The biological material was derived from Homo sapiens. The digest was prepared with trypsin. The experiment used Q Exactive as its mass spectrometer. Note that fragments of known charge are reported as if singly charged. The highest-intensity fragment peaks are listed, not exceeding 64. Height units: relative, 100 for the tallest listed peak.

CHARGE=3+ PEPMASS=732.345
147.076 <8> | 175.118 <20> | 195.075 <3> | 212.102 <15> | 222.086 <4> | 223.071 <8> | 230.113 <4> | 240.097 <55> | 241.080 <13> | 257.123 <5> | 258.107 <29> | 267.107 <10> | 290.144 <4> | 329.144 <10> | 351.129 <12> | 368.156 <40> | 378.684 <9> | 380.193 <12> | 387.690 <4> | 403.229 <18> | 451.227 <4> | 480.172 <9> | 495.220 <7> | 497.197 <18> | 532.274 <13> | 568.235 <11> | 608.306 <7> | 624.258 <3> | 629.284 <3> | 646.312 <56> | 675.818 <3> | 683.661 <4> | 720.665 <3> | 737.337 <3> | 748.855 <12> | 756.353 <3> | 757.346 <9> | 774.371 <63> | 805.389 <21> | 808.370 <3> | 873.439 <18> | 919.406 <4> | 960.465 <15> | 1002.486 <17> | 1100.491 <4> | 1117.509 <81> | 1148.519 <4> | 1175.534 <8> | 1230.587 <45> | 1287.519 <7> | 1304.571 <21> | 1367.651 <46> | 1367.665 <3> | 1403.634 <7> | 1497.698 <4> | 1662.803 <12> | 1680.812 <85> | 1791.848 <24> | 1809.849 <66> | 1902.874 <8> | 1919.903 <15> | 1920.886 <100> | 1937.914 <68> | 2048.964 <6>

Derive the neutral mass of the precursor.
2194.013 Da; that is (m/z − 1.00728) times 3.

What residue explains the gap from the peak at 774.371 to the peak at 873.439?
Peak-to-peak difference 99.068; matches valine (V), residue mass 99.068.

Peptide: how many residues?
Residue count: 18.

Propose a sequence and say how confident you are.
EQQEAIEHIDEVQNEIDR, probability 99%

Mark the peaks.
1920.886 → y16-NH3
1680.812 → y14
1117.509 → y9
1937.914 → y16
1809.849 → y15
774.371 → y6
646.312 → y5
240.097 → b2-H2O
1367.651 → y11
1230.587 → y10
368.156 → b3-H2O
258.107 → b2
1791.848 → y15-H2O
1304.571 → b11-H2O
805.389 → y13 2+
175.118 → y1
873.439 → y7
497.197 → b4-H2O
403.229 → y3
1002.486 → y8
1919.903 → y16-H2O
241.080 → b2-NH3
532.274 → y4
380.193 → int IEH
748.855 → y12 2+
1662.803 → y14-H2O
568.235 → b5-H2O
267.107 → int EH
329.144 → int QEA
378.684 → y6-H2O 2+
757.346 → y6-NH3
1175.534 → b10-H2O
495.220 → int EHID
1403.634 → b12-H2O
257.123 → int QQ
451.227 → int AIEH
230.113 → a2
290.144 → y2
1100.491 → y9-NH3
387.690 → y6 2+
675.818 → y11-NH3 2+
756.353 → y6-H2O
629.284 → y5-NH3

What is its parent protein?
Protein SET (SET, Q01105), residues 40 to 57; the same sequence is also encoded elsewhere (other genes: 1).

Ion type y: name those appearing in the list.
y1, y2, y3, y4, y5, y6, y7, y8, y9, y10, y11, y12, y13, y14, y15 and y16.

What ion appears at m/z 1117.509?
m/z 1117.509 is assigned as y9, that is, the last 9 residues (DEVQNEIDR), charge 1+.